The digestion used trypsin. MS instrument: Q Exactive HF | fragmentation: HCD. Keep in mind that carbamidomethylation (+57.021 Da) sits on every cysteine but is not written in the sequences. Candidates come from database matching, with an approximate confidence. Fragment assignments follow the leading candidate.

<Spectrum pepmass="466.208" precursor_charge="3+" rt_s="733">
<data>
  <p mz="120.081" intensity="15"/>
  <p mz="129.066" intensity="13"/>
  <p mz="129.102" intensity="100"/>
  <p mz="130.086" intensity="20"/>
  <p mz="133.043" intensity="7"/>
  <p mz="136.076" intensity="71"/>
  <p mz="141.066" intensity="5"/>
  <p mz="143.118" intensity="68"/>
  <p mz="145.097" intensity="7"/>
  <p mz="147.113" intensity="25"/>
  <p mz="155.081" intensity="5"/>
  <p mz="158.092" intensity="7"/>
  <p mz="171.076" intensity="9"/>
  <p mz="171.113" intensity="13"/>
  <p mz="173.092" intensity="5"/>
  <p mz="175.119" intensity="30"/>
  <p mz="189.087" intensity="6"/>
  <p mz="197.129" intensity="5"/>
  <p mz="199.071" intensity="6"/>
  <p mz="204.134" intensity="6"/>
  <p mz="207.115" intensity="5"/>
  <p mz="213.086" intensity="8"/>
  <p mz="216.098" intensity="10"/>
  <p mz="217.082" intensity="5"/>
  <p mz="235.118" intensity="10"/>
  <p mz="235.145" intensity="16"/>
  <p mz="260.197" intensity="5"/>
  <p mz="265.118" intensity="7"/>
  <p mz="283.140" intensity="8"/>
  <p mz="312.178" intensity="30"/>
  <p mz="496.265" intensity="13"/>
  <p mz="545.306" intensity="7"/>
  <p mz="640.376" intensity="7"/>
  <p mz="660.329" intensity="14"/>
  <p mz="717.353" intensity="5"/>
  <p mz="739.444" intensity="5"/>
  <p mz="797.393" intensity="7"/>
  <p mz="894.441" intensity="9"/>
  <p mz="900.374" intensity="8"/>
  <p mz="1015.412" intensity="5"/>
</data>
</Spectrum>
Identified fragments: 175.119 -> y1, 312.178 -> y2, 900.374 -> y7, 1015.412 -> y8, 171.113 -> b2, 158.092 -> y1-17, 143.118 -> a2
Peptide call: GINPDTNEEDHR (confidence 90%)
Mods: none | Formula: C55H85N19O24 | Intensity explained: 27% | Backbone bonds with an ion: 5 of 11 | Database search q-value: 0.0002 | Measured neutral mass: 1395.602 Da | Residues whose order the peaks leave open: G1-I2, N3-P4, T6-D10